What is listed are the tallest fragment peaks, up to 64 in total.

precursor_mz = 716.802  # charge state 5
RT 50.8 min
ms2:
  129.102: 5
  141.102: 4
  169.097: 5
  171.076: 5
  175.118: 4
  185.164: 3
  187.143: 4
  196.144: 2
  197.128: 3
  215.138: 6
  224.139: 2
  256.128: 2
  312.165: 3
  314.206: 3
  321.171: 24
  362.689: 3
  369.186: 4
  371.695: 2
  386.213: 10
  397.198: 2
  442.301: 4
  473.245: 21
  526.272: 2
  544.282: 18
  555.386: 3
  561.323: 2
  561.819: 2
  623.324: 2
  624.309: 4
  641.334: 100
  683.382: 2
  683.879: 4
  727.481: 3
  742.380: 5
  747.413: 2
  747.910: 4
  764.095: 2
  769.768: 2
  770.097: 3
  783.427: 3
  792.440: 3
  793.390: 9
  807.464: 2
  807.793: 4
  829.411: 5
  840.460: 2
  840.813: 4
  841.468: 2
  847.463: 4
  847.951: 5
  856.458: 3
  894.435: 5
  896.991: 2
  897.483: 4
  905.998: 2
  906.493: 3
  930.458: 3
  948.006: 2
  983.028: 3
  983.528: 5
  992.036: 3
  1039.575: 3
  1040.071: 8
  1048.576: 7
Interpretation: QLKEARGKIDMLQAEVTALKTLVITSTPASPNR [strong]
Mods: none | Calculated mass: 3578.9818 Da | Bonds covered: 12 of 32 | Protein's organism: Homo sapiens | Neutral mass: 3578.974 Da | Residues whose order the peaks leave open: Q1-E15, T17-A18, K20-I24, P31-N32
Matched peaks:
141.102 PA-CO internal
169.097 PA internal
175.118 y1+
187.143 TL-CO internal
197.128 TL-H2O internal
215.138 TL internal
224.139 b2-H2O+
256.128 PAS internal
312.165 y6-H2O++
314.206 TLV internal
321.171 y6++
362.689 y7-H2O++
369.186 y3-NH3+
371.695 y7++
386.213 y3+
442.301 KTLV internal
473.245 y4+
526.272 y5-H2O+
544.282 y5+
561.323 b10-H2O++
561.819 b10-NH3++
623.324 y6-H2O+
624.309 y6-NH3+
641.334 y6+
683.382 b12-H2O++
683.879 b12-NH3++
742.380 y7+
747.413 b13-H2O++
747.910 b13-NH3++
783.427 b14-NH3++
829.411 y8+
847.951 b15-NH3++
856.458 b15++
896.991 b16-H2O++
897.483 b16-NH3++
905.998 b16++
906.493 b16++ 13C
930.458 y9+
948.006 b17-NH3++
983.028 b18-H2O++
983.528 b18-NH3++
992.036 b18++
1039.575 b19-H2O++
1040.071 b19-NH3++
1048.576 b19++

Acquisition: organism=Homo sapiens. Proteins were digested with trypsin. Spectra were acquired by HCD fragmentation.